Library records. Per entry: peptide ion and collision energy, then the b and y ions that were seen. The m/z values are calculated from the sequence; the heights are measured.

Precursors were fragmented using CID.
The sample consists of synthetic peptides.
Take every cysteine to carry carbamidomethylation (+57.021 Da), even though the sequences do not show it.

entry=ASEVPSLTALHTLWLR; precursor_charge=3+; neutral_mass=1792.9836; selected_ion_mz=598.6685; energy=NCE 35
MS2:
288.203/40 "y2"
387.187/90 "b4"
469.782/40 "y7++"
553.796/10 "b11++"
555.825/10 "y9++"
587.366/30 "y4"
655.883/10 "y11++"
704.409/999 "y12++"
753.943/150 "y13++"
818.464/230 "y14++"
861.981/20 "y15++"

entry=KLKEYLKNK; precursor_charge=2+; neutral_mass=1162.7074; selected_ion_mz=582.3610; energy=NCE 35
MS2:
242.186/111 "b2"
261.156/259 "y2"
370.281/74 "b3"
388.239/74 "b6++"
389.251/148 "y3"
452.287/259 "b7++"
461.771/259 "y7++"
499.324/148 "b4"
502.335/259 "y4"
509.308/370 "b8++"
518.313/999 "y8++"
662.387/74 "b5"
665.398/259 "y5"
775.471/222 "b6"
794.441/222 "y6"
903.566/296 "b7"
922.536/333 "y7"
1017.609/148 "b8"
1035.620/407 "y8"

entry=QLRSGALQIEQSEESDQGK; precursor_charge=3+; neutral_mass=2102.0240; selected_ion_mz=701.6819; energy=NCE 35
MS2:
204.134/71 "y2"
242.150/36 "b2"
243.145/125 "b4++"
307.174/18 "b6++"
332.193/143 "y3"
363.716/89 "b7++"
396.672/54 "y7++"
398.251/89 "b3"
427.746/518 "b8++"
440.188/89 "y8++"
447.220/375 "y4"
484.288/375 "b9++"
485.283/250 "b4"
504.217/214 "y9++"
534.252/571 "y5"
542.305/107 "b5"
548.809/856 "b10++"
568.739/161 "y10++"
612.838/999 "b11++"
613.342/428 "b6"
625.281/392 "y11++"
656.354/839 "b12++"
663.294/642 "y6"
720.876/375 "b13++"
726.426/214 "b7"
745.852/107 "y13++"
781.371/71 "y14++"
785.397/678 "b14++"
792.337/553 "y7"
828.913/518 "b15++"
853.397/18 "y16++"
854.484/518 "b8"
879.369/928 "y8"
886.427/214 "b16++"
931.448/54 "y17++"
950.456/910 "b17++"
967.568/339 "b9"
978.966/125 "b18++"
1007.428/589 "y9"
1096.611/196 "b10"
1136.470/375 "y10"
1224.670/36 "b11"
1249.554/178 "y11"

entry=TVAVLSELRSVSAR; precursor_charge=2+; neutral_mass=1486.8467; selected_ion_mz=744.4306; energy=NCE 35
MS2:
246.156/83 "y2"
272.160/583 "b3"
333.188/208 "y3"
371.229/291 "b4"
394.741/500 "y7++"
432.257/208 "y4"
459.262/83 "y8++"
484.313/125 "b5"
485.290/83 "b9++"
502.778/166 "y9++"
519.289/999 "y5"
528.806/42 "b10++"
559.320/125 "y10++"
571.345/42 "b6"
608.854/291 "y11++"
621.856/166 "b12++"
644.373/583 "y12++"
657.375/83 "b13++"
675.390/125 "y6"
693.907/166 "y13++"
700.388/166 "b7"
788.474/500 "y7"
813.472/42 "b8"
917.516/166 "y8"
969.573/916 "b9"
1004.548/291 "y9"
1056.605/208 "b10"
1117.632/125 "y10"
1155.673/333 "b11"
1216.701/42 "y11"
1242.705/208 "b12"
1287.738/83 "y12"
1313.742/916 "b13"

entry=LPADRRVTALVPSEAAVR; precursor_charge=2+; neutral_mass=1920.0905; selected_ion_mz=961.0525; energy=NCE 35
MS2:
416.262/91 "y4"
684.902/61 "y13++"
729.389/30 "y7"
762.952/999 "y14++"
873.997/303 "b17++"
904.510/91 "y17++"

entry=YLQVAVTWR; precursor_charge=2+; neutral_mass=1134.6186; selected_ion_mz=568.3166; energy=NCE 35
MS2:
175.119/30 "y1"
277.155/270 "b2"
361.198/290 "y2"
405.213/549 "b3"
430.243/390 "y7++"
462.246/719 "y3"
486.785/40 "y8++"
504.282/470 "b4"
561.314/709 "y4"
575.319/180 "b5"
632.352/999 "y5"
674.387/410 "b6"
731.420/859 "y6"
775.435/170 "b7"
859.478/849 "y7"
961.514/40 "b8"
972.562/30 "y8"